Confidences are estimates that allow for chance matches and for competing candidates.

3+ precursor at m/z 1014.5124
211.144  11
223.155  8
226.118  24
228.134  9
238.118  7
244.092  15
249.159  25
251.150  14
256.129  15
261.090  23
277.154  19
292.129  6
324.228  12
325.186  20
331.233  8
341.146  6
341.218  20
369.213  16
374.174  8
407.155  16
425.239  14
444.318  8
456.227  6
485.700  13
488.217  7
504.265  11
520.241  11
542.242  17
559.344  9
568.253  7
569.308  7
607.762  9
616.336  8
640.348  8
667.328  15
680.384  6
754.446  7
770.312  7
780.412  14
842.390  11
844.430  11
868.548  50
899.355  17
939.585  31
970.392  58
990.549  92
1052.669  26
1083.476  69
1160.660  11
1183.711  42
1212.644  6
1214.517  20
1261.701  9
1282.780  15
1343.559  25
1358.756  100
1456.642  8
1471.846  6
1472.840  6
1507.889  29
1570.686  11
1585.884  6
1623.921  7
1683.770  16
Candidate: HLEGMSDEAIMELNLPTGIPILYELDK
Conf.: 99%
PTMs: none
Molecular formula: C135H217N31O44S2
Theoretical neutral mass: 3040.5137 Da
From protein: Phosphoglycerate mutase (LOC115596456, A0A671YQM0)
Protein positions: 196-222
Taxon: Sparus aurata
Order taken from the database: H1-L2, E3-M5, S6-D7, G18-I19, P20-I21, E24-K27
Labelled peaks: internal LP at 211.144, a2 at 223.155, internal LN at 228.134, internal PTG-H2O at 238.118, b2 at 251.150, internal PTG at 256.129, internal ME at 261.090, internal IPI at 324.228, internal NLP at 325.186, internal LNL at 341.218, internal LPTG at 369.213, internal IME at 374.174, b9^2 at 485.700, internal MELN at 488.217, y4 at 504.265, b10^2 at 542.242, b5 at 568.253, b11^2 at 607.762, internal PILYE at 616.336, y5 at 667.328, b7 at 770.312, y6 at 780.412, b15^2 at 842.390, b8 at 899.355, b9 at 970.392, y8 at 990.549, b10 at 1083.476, y10 at 1160.660, b11 at 1214.517, y11 at 1261.701, b12 at 1343.559, y12 at 1358.756, b13 at 1456.642, y13 at 1471.846, y13 iso1 at 1472.840, b14 at 1570.686, y14 at 1585.884, b15 at 1683.770
Probable second peptide in the scan: IYQDPQVMLAPLVDIALK (2+, m/z 1014.07): b2 at 277.154, y3 at 331.233, y4 at 444.318, b4 at 520.241, y5 at 559.344, y8 at 868.548, y9 at 939.585, y10 at 1052.669, y11 at 1183.711, y12 at 1282.780, y14 at 1507.889

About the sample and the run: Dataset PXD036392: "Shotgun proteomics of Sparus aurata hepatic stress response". The sample is from Sparus aurata. The enzyme used for digestion was trypsin. MS/MS acquired on Q Exactive.